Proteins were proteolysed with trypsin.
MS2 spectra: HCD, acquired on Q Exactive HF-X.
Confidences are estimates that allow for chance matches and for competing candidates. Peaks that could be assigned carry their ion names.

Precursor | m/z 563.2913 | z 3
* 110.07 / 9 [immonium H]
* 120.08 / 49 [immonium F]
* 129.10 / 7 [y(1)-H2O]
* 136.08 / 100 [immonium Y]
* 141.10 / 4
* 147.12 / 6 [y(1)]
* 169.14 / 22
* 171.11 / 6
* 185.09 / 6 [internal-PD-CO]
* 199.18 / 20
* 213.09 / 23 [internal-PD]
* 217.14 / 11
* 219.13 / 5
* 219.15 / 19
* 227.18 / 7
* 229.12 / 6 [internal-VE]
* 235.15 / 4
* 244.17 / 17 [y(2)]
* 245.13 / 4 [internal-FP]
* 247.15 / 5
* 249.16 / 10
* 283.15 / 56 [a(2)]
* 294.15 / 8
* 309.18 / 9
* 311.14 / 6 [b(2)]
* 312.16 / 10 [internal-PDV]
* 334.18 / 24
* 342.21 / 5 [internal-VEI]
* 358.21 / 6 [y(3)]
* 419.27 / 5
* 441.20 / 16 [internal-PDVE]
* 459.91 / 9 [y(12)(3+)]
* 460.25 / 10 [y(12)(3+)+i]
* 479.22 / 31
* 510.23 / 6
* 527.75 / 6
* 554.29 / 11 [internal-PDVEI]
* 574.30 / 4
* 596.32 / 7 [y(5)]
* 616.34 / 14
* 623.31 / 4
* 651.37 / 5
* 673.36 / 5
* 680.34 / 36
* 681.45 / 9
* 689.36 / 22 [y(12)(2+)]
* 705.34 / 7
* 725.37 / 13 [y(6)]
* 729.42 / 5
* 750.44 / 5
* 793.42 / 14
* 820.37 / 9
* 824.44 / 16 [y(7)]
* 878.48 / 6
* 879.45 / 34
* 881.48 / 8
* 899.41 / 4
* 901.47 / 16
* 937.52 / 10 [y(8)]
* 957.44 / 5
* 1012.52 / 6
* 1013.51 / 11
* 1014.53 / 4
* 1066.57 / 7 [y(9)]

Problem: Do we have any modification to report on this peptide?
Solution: No modification to report.

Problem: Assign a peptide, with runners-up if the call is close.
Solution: YFPDVEIVETHNPK
How sure: high, 99%
Alternatives: -
Likely co-fragmented peptide: LGYIGLTDM[Oxidation]K (2+), giving 171.11 [b(2)] | 294.15 [y(2)] | 334.18 [b(3)] | 510.23 [y(4)] | 623.31 [y(5)] | 680.34 [y(6)] | 793.42 [y(7)] | 1013.51 [y(9)]